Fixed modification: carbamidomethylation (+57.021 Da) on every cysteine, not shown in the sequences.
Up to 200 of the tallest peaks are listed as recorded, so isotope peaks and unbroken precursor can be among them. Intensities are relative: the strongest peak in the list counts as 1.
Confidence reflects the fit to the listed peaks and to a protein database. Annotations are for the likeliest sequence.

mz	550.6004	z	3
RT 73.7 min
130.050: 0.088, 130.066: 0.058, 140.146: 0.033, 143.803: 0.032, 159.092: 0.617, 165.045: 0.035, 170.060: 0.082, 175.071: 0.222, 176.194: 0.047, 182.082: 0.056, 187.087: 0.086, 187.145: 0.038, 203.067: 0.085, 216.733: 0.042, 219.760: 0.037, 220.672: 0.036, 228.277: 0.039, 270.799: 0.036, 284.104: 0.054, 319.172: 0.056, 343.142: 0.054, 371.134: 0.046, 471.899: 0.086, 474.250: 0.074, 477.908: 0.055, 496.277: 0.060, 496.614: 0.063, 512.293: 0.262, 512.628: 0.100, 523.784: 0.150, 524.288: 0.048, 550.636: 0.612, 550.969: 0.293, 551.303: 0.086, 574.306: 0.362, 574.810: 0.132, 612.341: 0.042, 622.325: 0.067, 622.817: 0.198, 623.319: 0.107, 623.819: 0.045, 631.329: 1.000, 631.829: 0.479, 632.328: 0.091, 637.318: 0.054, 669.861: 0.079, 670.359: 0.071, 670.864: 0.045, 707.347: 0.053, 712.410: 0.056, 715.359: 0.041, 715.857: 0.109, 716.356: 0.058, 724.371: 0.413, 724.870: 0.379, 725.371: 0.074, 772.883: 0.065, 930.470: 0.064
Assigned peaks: y3 319.172 | y8²⁺ 474.250 | y9²⁺ 523.784 | y10²⁺ 574.306 | y11²⁺ 631.329 | y12²⁺ 724.371 | b2 203.067 | b13²⁺ 772.883 | y8-NH3 930.470 | y11-H2O²⁺ 622.325 | y11-NH3²⁺ 622.817 | y12-H2O²⁺ 715.359 | y12-NH3²⁺ 715.857 | b3-H2O 371.134 | a2 175.071 | imm(W) 159.092 | y9²⁺ M+1 524.288 | y10²⁺ M+1 574.810 | y11-NH3²⁺ M+1 623.319 | y11-NH3²⁺ M+2 623.819 | y11²⁺ M+1 631.829 | y11²⁺ M+2 632.328 | y12-NH3²⁺ M+1 716.356 | y12²⁺ M+1 724.870 | y12²⁺ M+2 725.371
Proposed peptides:
  DSWNTVTRELERGS (secure, 99%)
Monoisotopic mass: 1648.7805 Da; Precursor error: -0.7 ppm; Intensity explained: 63%; Cleavages seen: 7 of 13; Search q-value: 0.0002; Protein: Uncharacterized protein LOC113497541 isoform X1 (LOC113497541, A0A7E5VXT7); Protein positions: 66-79

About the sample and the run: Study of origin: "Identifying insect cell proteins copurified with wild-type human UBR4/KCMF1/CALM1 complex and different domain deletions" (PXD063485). Sample from Trichoplusia ni. Experimental condition: strain: High Five cells; material: purified recombinant human UBR4/KCMF1/CALM1 complex with copurified insect proteins; extract: HisTrap affinity and size-exclusion purification. Protease for the digest: Asp-N. For these measurements the instrument was Orbitrap Exploris 480 and fragmentation was done by HCD.